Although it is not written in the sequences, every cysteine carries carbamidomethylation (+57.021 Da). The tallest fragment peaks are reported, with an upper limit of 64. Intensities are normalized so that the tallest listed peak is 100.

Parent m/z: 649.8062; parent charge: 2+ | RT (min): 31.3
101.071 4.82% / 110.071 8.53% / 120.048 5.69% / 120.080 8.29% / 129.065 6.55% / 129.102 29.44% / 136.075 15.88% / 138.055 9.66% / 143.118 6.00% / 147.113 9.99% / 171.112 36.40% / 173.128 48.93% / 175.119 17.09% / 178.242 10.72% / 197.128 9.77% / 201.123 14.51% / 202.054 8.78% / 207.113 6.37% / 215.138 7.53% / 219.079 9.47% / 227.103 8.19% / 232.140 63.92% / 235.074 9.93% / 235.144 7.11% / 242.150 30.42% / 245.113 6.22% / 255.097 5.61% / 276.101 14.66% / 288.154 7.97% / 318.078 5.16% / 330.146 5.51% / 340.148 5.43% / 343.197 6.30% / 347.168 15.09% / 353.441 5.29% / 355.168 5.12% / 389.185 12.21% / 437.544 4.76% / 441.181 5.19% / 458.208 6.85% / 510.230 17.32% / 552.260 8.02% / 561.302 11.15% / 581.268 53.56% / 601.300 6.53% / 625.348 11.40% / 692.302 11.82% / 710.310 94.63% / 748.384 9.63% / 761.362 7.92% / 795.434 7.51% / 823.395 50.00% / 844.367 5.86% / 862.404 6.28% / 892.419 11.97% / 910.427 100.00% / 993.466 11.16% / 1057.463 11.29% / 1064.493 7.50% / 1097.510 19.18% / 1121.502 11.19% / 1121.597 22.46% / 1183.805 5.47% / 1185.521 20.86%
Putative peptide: IGAM(+15.99)SLEAYDGR 0.99
Modifications: oxidation on M4 | Chemical formula: C54H87N15O20S | Calculated monoisotopic mass: 1297.5973 Da | Cleavages seen: 11 of 11 | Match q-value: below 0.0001 | Neutral mass: 1297.598 Da | Order not fixed by the main ion series: none
Peak assignments: y1+ (175.119) | y2+ (232.140) | y3+ (347.168) | y4+ (510.230) | y5+ (581.268) | y6+ (710.310) | y7+ (823.395) | y8+ (910.427) | y9+ (1057.463) | y11+ (1185.521) | b2+ (171.112) | b3+ (242.150) | b4+ (389.185) | y6-H2O+ (692.302) | y8-H2O+ (892.419) | y9-CH4SO+ (993.466) | b5-H2O+ (458.208) | a2+ (143.118) | int GA-CO (101.071) | int GA (129.065) | int SL-CO (173.128) | int SL (201.123) | int AM(+15.99) (219.079) | int M(+15.99)S (235.074) | int GAM(+15.99) (276.101) | imm. Y (136.075)

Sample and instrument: Species sampled: Prevotella intermedia ATCC 25611 = DSM 20706. Recorded for this sample: strain: ATCC 25611; medium: brain-heart infusion and tryptic soy broth with hemin, vitamin K and cysteine; time: 24 h growth. The digest was prepared with trypsin. Acquisition instrument: Orbitrap Fusion Lumos.